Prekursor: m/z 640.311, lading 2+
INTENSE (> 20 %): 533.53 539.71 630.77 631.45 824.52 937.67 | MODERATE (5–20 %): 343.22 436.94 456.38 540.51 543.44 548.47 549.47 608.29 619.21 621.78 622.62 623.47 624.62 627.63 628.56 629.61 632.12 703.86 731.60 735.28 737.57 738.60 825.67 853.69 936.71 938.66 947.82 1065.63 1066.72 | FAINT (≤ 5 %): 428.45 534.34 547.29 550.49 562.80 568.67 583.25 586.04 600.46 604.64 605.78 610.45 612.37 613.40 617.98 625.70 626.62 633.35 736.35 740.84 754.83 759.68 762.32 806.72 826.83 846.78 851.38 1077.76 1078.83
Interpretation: DAGVISGMNIM(ox)R
Estimated probability: 75%
Lower-ranked matches: DAGVISGM(ox)NIMR - 25%
The peaks do not settle the modification site.
Matched peaks (first sequence): {"549.47": "y4+", "737.57": "y6+", "824.52": "y7+", "937.67": "y8+", "343.22": "b4+", "456.38": "b5+", "543.44": "b6+", "600.46": "b7+", "731.60": "b8+", "428.45": "a5+", "631.45": "prec-H2O++", "738.60": "y6+ isotope", "825.67": "y7+ isotope", "938.66": "y8+ isotope"}

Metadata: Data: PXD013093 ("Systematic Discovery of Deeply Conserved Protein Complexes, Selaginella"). Organism(s): Selaginella moellendorffii. Conditions of this sample: run type: fraction series; material: green tissue; extract: native protein extract, size exclusion chromatography; fraction: SEC fraction 20. The protease here was trypsin. Instrument for these spectra: Orbitrap Fusion Lumos. Fragments were measured at unit resolution, so match them within 0.5 m/z.